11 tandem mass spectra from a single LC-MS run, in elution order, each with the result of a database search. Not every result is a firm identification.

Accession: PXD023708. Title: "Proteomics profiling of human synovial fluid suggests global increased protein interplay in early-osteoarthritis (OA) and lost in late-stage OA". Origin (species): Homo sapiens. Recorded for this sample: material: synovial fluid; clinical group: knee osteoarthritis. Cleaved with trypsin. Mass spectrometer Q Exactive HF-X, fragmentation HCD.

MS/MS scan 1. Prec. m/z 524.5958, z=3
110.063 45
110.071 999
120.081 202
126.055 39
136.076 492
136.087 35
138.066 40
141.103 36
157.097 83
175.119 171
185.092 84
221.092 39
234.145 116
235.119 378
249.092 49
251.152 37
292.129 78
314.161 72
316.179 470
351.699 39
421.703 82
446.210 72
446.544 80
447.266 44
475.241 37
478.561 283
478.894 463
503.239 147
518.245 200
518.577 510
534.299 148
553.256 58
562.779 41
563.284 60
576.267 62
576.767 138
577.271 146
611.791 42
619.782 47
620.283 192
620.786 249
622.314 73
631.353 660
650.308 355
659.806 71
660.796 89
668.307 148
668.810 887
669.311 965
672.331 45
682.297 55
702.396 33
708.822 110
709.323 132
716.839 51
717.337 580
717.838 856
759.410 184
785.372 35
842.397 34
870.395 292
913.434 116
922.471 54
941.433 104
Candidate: RC(+57.02)SVFYGAPSK(+57.02)SR
Confidence in the match: moderate, 75%
Peak identities:
ion	m/z
y1	175.119
y3	447.266
y4	534.299
y5	631.353
y5^2+	316.179
y6	702.396
y6^2+	351.699
y7	759.410
y8	922.471
b4	503.239
b5	650.308
b7	870.395
b8	941.433
a4	475.241
a5	622.314
a7	842.397
a8	913.434
int YGA	292.129
immonium F	120.081
immonium Y	136.076

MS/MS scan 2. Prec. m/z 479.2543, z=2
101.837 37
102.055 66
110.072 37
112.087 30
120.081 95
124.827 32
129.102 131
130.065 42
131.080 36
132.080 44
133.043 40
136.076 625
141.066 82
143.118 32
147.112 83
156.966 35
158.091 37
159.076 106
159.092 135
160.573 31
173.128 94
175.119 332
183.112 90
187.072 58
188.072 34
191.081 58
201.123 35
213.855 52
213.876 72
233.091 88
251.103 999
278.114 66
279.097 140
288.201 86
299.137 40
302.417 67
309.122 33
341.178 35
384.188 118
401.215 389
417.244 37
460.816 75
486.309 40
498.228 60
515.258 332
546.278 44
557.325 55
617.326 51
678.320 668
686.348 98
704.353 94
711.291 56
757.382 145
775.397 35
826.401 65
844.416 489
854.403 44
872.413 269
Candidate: ISAS(-18.01)AEELR
Confidence in the match: moderate, 70%
Other candidates: IS(-18.01)ASAEELR [very weak, 15%]
The site of the modification is ambiguous.
Peak identities, taking the likeliest candidate:
ion	m/z
y1	175.119
y2	288.201
y3	417.244
y4	546.278
y5	617.326
y6	686.348
y7	757.382
y8	844.416
b2	201.123
b4	341.178
y1-17	158.091
y8-18	826.401
b2-18	183.112
a2	173.128
immonium E	102.055
immonium R-17	112.087

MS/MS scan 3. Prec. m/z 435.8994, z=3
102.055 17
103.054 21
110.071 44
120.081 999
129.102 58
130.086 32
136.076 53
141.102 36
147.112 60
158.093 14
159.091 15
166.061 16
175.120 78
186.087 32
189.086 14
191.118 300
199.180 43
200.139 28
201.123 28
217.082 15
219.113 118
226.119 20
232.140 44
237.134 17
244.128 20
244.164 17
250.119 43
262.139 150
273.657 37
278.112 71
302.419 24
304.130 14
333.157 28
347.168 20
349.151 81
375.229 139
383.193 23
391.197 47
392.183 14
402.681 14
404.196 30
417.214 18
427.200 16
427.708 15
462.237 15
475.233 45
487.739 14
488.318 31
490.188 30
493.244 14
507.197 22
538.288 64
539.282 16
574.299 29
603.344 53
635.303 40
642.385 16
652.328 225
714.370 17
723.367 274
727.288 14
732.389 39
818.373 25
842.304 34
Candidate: K(+57.02)AM(+15.99)AVEDIISR
Confidence in the match: weak, 45%
Peak identities:
ion	m/z
y1	175.120
y3	375.229
y4	488.318
y5	603.344
y6	732.389
b3	404.196
b4	475.233
b5	574.299
b7	818.373
y1-17	158.093
y6-18	714.370
b2-18^2+	120.081
immonium E	102.055

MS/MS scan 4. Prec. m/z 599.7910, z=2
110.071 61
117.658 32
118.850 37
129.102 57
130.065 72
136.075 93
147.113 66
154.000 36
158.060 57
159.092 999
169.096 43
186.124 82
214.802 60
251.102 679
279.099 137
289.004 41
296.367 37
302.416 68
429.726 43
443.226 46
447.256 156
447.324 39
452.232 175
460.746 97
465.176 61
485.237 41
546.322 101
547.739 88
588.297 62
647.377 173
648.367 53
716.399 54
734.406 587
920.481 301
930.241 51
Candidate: DYWSTVK(+57.02)DK
Confidence in the match: moderate, 65%
Other candidates: DYWSTVKD(+57.02)K [very weak, 5%]
The site of the modification is ambiguous.
Peak identities, taking the likeliest candidate:
ion	m/z
y1	147.113
y3	447.256
y4	546.322
y5	647.377
y6	734.406
y7	920.481
y7^2+	460.746
b2	279.099
b3	465.176
y1-18	129.102
y6-18	716.399
y7-17^2+	452.232
a2	251.102
immonium Y	136.075
immonium W	159.092

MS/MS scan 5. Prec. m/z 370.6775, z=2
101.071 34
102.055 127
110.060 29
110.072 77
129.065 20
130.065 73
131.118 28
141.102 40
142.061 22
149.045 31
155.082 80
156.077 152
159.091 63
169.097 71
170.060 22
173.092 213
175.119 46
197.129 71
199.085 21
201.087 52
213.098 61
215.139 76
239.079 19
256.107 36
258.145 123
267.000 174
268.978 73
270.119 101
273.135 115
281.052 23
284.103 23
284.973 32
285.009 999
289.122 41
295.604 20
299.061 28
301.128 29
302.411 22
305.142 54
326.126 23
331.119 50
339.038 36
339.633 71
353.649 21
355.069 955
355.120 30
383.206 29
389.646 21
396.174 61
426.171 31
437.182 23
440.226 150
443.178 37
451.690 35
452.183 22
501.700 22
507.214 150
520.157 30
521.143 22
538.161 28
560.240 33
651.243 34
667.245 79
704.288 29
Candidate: NWGLGGH
Confidence in the match: moderate, 80%
Peak identities:
ion	m/z
y1	156.077
y2	213.098
y3	270.119
y4	383.206
y5	440.226
b2	301.128
b2-17	284.103
a2	273.135
immonium H	110.072
immonium W	159.091

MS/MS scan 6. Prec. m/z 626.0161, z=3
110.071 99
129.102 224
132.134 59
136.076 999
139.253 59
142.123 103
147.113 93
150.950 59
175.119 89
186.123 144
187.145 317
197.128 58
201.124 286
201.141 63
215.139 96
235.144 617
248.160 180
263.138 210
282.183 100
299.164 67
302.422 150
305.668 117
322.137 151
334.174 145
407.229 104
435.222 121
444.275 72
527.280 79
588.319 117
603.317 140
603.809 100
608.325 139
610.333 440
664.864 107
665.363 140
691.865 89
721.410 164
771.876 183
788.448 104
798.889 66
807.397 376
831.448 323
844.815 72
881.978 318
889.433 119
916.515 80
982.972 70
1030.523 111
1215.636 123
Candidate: ITGYIIK(+57.02)YEKPGSPPR
Confidence in the match: moderate, 70%
Other candidates: ITGYIIKYEK(+57.02)PGSPPR [very weak, 5%]
The site of the modification is ambiguous.
Peak identities, taking the likeliest candidate:
ion	m/z
y1	175.119
y6	610.333
y6^2+	305.668
y9	1030.523
y10	1215.636
y10^2+	608.325
y11^2+	664.864
y12^2+	721.410
y14^2+	831.448
y15^2+	881.978
y15^3+	588.319
b2	215.139
b4	435.222
b2-18	197.128
a2	187.145
a4	407.229
int TGY	322.137
int GYI	334.174
immonium Y	136.076
y11^2+ iso1	665.363

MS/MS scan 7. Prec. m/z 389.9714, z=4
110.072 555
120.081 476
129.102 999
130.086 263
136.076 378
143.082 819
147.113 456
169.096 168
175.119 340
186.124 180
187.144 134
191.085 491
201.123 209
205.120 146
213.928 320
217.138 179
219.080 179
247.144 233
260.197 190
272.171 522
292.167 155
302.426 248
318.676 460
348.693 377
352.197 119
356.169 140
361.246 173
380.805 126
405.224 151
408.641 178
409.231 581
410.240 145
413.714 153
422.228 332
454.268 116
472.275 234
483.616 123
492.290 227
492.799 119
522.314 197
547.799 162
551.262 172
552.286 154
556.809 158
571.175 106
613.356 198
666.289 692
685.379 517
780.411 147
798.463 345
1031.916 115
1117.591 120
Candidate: ISMLEK(+57.02)IYIHPR
Confidence in the match: moderate, 75%
Peak identities:
ion	m/z
y1	175.119
y2	272.171
y3	409.231
y3^2+	205.120
y4	522.314
y5	685.379
y6	798.463
y7^2+	492.290
y8^2+	556.809
y9^2+	613.356
b2	201.123
immonium H	110.072
immonium Y	136.076

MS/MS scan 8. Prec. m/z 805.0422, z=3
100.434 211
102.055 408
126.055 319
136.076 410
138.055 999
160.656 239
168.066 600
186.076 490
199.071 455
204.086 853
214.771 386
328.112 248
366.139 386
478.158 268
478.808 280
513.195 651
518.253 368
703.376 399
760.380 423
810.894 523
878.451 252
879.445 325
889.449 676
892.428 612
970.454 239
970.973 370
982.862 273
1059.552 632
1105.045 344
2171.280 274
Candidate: ESEQGVYTC(+57.02)TAQGIWK(+57.02)NEQK
Confidence in the match: weak, 40%
Peak identities:
ion	m/z
y4	518.253
y5	703.376
y6	889.449
y8	1059.552
y12^2+	760.380
y13^2+	810.894
y14^2+	892.428
y16^2+	970.454
b2-18	199.071
b3-18	328.112
b5-18	513.195
a1	102.055
immonium Y	136.076

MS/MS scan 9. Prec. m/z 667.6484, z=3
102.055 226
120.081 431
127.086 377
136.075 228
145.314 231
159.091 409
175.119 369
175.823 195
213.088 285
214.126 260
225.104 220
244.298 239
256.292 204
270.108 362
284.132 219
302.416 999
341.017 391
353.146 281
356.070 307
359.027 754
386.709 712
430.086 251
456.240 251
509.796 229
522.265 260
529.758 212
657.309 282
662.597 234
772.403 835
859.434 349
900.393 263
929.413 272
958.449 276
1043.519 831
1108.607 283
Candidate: GPDTLWQC(+57.02)PSSPWEK(+57.02)R
Confidence in the match: very weak, 35%
Peak identities:
ion	m/z
y1	175.119
y5	772.403
y5^2+	386.709
y6	859.434
y8	1043.519
y8^2+	522.265
b3	270.108
y10-18^2+	657.309
b4-18	353.146
a2	127.086
int PD	213.088
immonium E	102.055
immonium W	159.091

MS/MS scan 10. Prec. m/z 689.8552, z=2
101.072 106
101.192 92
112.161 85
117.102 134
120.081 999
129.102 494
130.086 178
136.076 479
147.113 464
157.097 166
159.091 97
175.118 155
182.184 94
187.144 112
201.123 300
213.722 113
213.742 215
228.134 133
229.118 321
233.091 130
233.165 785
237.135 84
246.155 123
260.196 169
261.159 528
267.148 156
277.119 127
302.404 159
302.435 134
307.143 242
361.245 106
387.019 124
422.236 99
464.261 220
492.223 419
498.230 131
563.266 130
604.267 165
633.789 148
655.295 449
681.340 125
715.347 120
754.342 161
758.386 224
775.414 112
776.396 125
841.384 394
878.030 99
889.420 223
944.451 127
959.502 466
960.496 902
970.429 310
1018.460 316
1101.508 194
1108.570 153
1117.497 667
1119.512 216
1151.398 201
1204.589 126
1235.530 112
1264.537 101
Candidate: (+26.02)-AREDIFMETLK
Confidence in the match: weak, 40%
Peak identities:
ion	m/z
y1	147.113
y2	260.196
y3	361.245
b4	498.230
b6	758.386
b7	889.420
b8	1018.460
b9	1119.512
y1-18	129.102
y1-17	130.086
b2-17	237.135
b9-18	1101.508
precursor-17^2+	681.340
immonium F	120.081

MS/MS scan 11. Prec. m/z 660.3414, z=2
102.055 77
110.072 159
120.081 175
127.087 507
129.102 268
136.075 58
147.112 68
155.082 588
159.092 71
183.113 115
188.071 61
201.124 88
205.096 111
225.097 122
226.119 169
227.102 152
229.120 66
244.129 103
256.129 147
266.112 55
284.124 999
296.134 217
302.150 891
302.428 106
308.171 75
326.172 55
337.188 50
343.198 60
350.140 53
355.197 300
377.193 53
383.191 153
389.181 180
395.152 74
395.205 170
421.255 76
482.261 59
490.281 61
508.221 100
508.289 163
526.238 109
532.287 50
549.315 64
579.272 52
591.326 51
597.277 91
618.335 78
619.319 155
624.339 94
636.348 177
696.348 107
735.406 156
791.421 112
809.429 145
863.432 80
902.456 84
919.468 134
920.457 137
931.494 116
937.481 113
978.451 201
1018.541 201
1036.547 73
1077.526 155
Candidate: GPEVQLVAHSPW
Confidence in the match: very strong, 99%
Peak identities:
ion	m/z
y1	205.096
y2	302.150
y3	389.181
y4	526.238
y5	597.277
y6	696.348
y7	809.429
y8	937.481
y9	1036.547
b2	155.082
b3	284.124
b4	383.191
b6	624.339
b9	931.494
b10	1018.541
y4-18	508.221
y5-18	579.272
y7-18	791.421
y8-18	919.468
y8-17	920.457
b3-18	266.112
a2	127.087
a3	256.129
a4	355.197
int EV-28	201.124
int HS	225.097
int PE	227.102
int EV	229.120
int AHS	296.134
int VAH	308.171
int PEV	326.172
int VAHS	395.205
int LVAH	421.255
immonium E	102.055
immonium H	110.072
immonium W	159.092